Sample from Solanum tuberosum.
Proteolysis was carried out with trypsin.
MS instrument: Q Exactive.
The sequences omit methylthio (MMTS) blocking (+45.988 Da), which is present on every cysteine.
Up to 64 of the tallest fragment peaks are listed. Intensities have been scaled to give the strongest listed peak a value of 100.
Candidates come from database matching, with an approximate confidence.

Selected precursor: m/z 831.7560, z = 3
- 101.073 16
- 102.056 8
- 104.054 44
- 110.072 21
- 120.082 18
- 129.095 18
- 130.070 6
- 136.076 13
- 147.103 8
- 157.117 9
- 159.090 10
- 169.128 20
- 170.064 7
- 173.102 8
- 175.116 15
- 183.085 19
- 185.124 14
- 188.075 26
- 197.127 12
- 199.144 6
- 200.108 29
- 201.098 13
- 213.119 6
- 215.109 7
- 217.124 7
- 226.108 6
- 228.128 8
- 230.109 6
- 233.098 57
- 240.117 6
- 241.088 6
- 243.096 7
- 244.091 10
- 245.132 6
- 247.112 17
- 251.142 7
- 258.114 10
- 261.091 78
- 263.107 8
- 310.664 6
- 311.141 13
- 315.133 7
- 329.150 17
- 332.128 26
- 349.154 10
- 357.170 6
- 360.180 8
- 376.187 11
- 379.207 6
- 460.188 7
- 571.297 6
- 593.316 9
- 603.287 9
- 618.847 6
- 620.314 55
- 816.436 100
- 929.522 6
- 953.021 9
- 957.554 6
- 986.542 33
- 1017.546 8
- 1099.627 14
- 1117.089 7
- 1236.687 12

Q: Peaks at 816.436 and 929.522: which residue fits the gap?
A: The residue mass of leucine or isoleucine (L/I) is 113.084, which matches the gap of 113.086.

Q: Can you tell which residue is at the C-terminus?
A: The residue is arginine (R).

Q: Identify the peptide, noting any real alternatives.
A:
1. MEAQEAENLLQHLGIPVPYNAR, almost certain

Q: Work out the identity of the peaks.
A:
imm(Q)	101.073
imm(E)	102.056
imm(M)	104.054
imm(H)	110.072
imm(Y)	136.076
int PV	197.127
a2	233.098
int EN	244.091
b2	261.091
y5^2	310.664
int AEN	315.133
b3	332.128
int YNA	349.154
int LQH	379.207
b4	460.188
y5-NH3	603.287
y11^2	618.847
y5	620.314
y7	816.436
y8	929.522
y17^2	953.021
y9	986.542
y18^2	1017.546
y10	1099.627
y20^2	1117.089
y11	1236.687

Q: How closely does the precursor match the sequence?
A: -0.8 ppm, based on a calculated m/z of 831.7567.

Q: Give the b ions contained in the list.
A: b2, b3 and b4.

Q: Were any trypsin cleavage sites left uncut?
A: Zero missed sites.

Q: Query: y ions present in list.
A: y5, y7, y8, y9, y10, y11, y17, y18 and y20.